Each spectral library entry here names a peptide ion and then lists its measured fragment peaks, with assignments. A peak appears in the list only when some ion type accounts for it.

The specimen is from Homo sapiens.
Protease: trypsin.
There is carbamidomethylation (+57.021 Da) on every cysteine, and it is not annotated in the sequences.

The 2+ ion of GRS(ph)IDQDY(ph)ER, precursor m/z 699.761
324.108[11] internal RS(ph)
396.235[51] b4-H3PO4+
547.193[81] y3+
609.240[54] b5+
650.770[1000] precursor-H3PO4++
662.739[10] y9-NH3++
690.752[31] precursor-H2O++
691.251[57] precursor-NH3++
737.303[19] b6+
754.354[15] b7-H3PO4+
772.266[22] y5-H2O+
773.244[25] y5-NH3+
774.254[26] y5-NH3+ isotope
790.277[41] y5+
852.328[20] b7+
905.308[96] y6+
1018.385[12] y7+
1095.350[16] b8+
Conf.: 0.99

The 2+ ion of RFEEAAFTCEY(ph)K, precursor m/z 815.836
390.141[998] y2+
519.186[1000] y3+
548.235[254] b9-NH3++
562.261[197] b4+
679.214[270] y4+
704.329[154] b6+
780.269[464] y5+
806.824[428] precursor-H2O++
851.398[864] b7+
927.328[154] y6+
935.431[261] b8-NH3+
952.444[286] b8+
1112.502[303] b9+
1241.535[230] b10+
1309.464[275] y10-H2O+
Conf.: 0.99

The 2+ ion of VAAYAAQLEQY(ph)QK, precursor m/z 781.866
242.150[358] b3+
377.179[415] internal AAYA
377.216[170] a4+
405.217[266] b4+
518.200[316] y3+
547.283[236] b6+
646.260[174] y4+
652.288[240] y10-H2O++
661.296[491] y10++
688.296[351] y11-NH3++
696.814[394] y11++
757.294[293] y5-H2O+
775.297[151] y5+
788.430[156] b8+
888.386[1000] y6+
999.415[720] y7-NH3+
1016.451[359] y7+
1087.479[833] y8+
1141.494[222] y9-NH3+
1158.522[208] y9+
1288.558[120] b11+
1321.582[148] y10+
Conf.: 0.99